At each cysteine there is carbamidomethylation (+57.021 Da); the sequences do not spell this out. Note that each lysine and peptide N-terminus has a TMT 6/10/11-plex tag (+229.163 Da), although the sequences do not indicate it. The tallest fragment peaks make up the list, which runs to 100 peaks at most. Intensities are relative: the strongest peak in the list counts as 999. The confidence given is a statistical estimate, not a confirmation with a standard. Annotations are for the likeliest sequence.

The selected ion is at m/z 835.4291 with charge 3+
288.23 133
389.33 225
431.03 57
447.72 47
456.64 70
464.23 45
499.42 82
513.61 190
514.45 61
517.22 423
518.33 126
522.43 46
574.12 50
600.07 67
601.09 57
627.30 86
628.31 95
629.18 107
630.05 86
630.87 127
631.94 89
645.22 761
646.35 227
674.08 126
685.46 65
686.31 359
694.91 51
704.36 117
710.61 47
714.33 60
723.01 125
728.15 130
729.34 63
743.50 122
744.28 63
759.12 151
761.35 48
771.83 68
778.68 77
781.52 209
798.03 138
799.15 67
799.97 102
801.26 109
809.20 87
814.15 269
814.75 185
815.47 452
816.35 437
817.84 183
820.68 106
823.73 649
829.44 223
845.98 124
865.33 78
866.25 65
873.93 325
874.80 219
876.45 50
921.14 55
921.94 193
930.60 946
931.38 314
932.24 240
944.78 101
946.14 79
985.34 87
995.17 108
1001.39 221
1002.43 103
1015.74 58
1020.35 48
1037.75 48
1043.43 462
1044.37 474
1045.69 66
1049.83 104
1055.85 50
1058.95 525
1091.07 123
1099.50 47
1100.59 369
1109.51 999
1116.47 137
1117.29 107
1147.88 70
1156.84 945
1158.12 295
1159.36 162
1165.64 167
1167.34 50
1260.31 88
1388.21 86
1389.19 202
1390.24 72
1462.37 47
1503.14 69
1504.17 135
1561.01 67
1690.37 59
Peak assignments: 288.23: y2 +LR; 389.33: y3 +T; 517.22: y4 +Q; 645.22: y5 +Q; 815.47: y7 +GL; 1001.39: y9 +GE; 1116.47: y10 +D; 674.08: y12^2 +TE; 1043.43: b7; 694.91: b10^2 +DTE; 873.93: b14^2; 1058.95: b17^2 +LQQ; 1109.51: b18^2 +T; 1165.64: b19^2 +L; 627.30: y5-18; 628.31: y5-17; 1099.50: y10-17; 743.50: b11-18^2; 771.83: b12-18^2; 1156.84: b19-18^2; 930.60: b15^2 or b6; 518.33: y4 M+1; 646.35: y5 M+1; 1002.43: y9 M+1; 1117.29: y10 M+1
Possible identities:
1. LQEQTTLDTEDGEGLQQTLR [99%]
Modified residues: only the fixed ones; Formula: C101[13C]4H175N28[15N]O41; Calculated monoisotopic mass: 2503.2605 Da; Error: +2.0 ppm; Matched intensity: 45%; Bond coverage: 11 of 19; Protein: Rootletin (Crocc, Q8CJ40); Location: 437-456; Observed mass: 2503.265 Da; Residues the ladder does not order: L1-L7, T9-E10, G12-E13

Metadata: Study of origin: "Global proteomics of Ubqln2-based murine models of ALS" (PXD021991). The study's record names Homo sapiens and Mus musculus. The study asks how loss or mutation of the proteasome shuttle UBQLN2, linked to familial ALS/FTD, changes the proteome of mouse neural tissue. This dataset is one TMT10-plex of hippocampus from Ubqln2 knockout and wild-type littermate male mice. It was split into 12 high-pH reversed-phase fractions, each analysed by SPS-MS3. Experimental condition: material: hippocampus; tmt channels: Ubqln2 knockout and wild type littermates mixed; method: TMT10-plex SPS-MS3, Orbitrap Fusion; fraction: 6. Protein cleavage by trypsin. Fragmentation technique: CID. Expect fragment mass errors of up to 0.5 m/z.